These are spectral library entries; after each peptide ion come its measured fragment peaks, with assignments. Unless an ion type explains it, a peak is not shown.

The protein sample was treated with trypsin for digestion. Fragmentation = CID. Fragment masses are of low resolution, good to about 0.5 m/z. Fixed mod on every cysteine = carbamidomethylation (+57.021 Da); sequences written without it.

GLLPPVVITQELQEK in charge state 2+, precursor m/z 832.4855
(1381.49,2.4) = y12 13C
(1380.46,4.2) = y12
(988.20,4.2) = y8
(747.17,3.4) = y13^2
(690.91,100.0) = y12^2
(676.12,2.7) = b7
Confidence: 0.99

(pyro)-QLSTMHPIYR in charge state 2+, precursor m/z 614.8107
(816.18,6.1) = y6
(685.12,34.4) = y5
(682.07,14.2) = b6 13C
(681.01,45.5) = b6
(549.13,35.9) = y4 13C
(548.13,100.0) = y4
(526.09,10.4) = b5-H2O
(502.84,10.1) = y8^2
(451.18,7.2) = y3
(413.11,6.3) = b4
(395.05,13.8) = b4-H2O
(343.03,7.1) = y5^2
Confidence: 0.90

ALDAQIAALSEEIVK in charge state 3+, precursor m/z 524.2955
(755.19,15.8) = b8 13C
(754.23,26.7) = b8
(712.85,74.6) = b14^2
(705.16,29.0) = y6 13C
(704.19,76.3) = y6
(694.01,54.3) = y13^2
(683.09,12.0) = b7
(663.33,24.4) = b13^2
(617.16,30.2) = y5
(518.29,45.8) = precursor-H2O^3
(499.11,8.0) = b5
(480.10,12.9) = y9^2
(477.88,62.6) = b10^2
(444.85,19.2) = y8^2
(434.33,100.0) = b9^2
(409.01,12.0) = y7^2
(377.71,25.2) = b8^2
(342.28,30.4) = b7^2
(246.03,11.7) = y2
(184.95,7.5) = b2
Confidence: 0.99

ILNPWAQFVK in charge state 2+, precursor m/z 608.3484
(1069.27,7.5) = b9
(990.28,36.6) = y8 13C
(989.19,71.4) = y8
(876.21,60.0) = y7 13C
(875.20,85.5) = y7
(823.18,4.5) = b7
(778.16,5.4) = y6
(695.20,4.3) = b6
(596.10,10.7) = a5
(551.64,9.3) = y9^2
(521.22,7.9) = y4
(495.33,100.0) = y8^2
(438.05,5.6) = b4
(393.05,4.8) = y3
(389.90,16.2) = y6^2
(341.05,50.0) = b3
(227.08,26.5) = b2
(199.05,13.2) = a2
Confidence: 0.99

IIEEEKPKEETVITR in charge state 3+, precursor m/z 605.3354
(850.93,14.9) = y14^2
(794.87,100.0) = y13^2
(785.33,24.1) = y13-H2O^2
(729.78,13.7) = y12^2
(665.32,10.9) = y11^2
(567.79,17.0) = y14^3
(536.76,5.7) = y9^2
(529.94,9.8) = y13^3
(227.11,5.6) = b2
(199.06,9.9) = a2
Confidence: 0.99